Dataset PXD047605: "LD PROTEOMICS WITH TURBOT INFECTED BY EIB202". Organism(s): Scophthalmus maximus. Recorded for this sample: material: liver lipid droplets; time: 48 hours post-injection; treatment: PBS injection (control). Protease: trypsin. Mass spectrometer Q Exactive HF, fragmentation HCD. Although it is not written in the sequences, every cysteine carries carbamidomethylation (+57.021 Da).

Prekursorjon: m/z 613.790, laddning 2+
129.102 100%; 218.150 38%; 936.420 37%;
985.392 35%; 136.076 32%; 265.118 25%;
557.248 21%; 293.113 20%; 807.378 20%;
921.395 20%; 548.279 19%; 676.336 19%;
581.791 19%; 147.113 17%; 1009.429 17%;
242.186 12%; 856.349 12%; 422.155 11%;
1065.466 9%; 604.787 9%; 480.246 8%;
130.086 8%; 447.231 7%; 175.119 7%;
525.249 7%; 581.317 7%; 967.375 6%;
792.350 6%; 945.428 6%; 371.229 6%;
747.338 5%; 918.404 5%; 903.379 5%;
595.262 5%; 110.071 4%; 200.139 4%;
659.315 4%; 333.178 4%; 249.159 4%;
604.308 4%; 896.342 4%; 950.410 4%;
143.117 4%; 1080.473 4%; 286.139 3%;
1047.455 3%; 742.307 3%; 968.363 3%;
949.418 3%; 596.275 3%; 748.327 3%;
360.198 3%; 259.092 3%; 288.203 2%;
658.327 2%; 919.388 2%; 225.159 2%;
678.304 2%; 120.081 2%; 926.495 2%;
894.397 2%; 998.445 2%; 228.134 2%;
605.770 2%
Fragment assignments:
147.113 y1+
218.150 y2+
333.178 y3+
480.246 y4+
742.307 y6+
856.349 y7+
985.392 y8+
557.248 y9++
242.186 b2+
371.229 b3+
747.338 b6+
894.397 b7+
1009.429 b8+
1080.473 b9+
129.102 y1-H2O+
130.086 y1-NH3+
200.139 y2-H2O+
792.350 y7-CH4SO+
921.395 y8-CH4SO+
967.375 y8-H2O+
968.363 y8-NH3+
525.249 y9-CH4SO++
225.159 b2-NH3+
945.428 b8-CH4SO+
581.791 precursor-CH4SO++
604.787 precursor-H2O++
120.081 Imm-F
Likeliest peptide: LKENM[Oxidation]DFDAK - 99%
Theoretical neutral mass: 1225.5649 Da; Matched intensity: 56%; Backbone bonds with an ion: 8 of 9; Measured neutral mass: 1225.565 Da
Probably mixed in: YEEMQTSANR (2+), giving y1+ 175.119, b2+ 293.113, y3+ 360.198, b3+ 422.155, y4+ 447.231, y5+ 548.279, y6+ 676.336, y7+ 807.378, y8+ 936.420, y9+ 1065.466